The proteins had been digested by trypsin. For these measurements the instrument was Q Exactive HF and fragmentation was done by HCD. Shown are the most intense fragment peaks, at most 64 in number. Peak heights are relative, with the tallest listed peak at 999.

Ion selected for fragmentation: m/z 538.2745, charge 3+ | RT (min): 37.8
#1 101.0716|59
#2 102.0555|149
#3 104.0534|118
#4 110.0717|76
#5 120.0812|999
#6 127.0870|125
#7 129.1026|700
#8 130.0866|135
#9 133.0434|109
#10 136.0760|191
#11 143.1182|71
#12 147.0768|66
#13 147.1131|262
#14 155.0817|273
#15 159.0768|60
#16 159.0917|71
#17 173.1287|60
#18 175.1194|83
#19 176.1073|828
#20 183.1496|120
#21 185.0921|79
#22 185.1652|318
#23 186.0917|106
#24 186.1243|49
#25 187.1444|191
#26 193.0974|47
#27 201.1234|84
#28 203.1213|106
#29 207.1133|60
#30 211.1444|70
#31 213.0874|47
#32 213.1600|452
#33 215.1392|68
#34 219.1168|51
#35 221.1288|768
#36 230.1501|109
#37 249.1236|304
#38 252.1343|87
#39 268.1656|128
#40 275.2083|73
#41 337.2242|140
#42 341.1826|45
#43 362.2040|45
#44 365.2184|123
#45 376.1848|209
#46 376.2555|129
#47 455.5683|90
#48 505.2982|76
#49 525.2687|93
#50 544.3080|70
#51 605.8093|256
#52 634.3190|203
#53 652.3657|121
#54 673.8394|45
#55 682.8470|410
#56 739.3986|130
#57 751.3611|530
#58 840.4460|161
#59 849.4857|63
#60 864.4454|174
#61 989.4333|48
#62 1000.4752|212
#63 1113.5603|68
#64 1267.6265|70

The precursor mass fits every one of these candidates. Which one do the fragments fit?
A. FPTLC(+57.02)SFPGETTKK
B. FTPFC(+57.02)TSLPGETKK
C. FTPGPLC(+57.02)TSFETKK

Candidate C. The matched b and y ions number 5 for A, 8 for B and 14 for C.

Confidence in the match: 0.99
Explained peaks:
147.11,y1
275.21,y2
376.26,y3
505.30,y4
652.37,y5
739.40,y6
840.45,y7
1000.48,y8
1113.56,y9
605.81,y10²⁺
1267.63,y11
634.32,y11²⁺
682.85,y12²⁺
455.57,y12³⁺
249.12,b2
129.10,y1-H2O
130.09,y1-NH3
673.84,y12-H2O²⁺
221.13,a2
252.13,int. PGP
268.17,int. GPL
365.22,int. PGPL
102.06,E immonium
120.08,F immonium
133.04,C(cam) immonium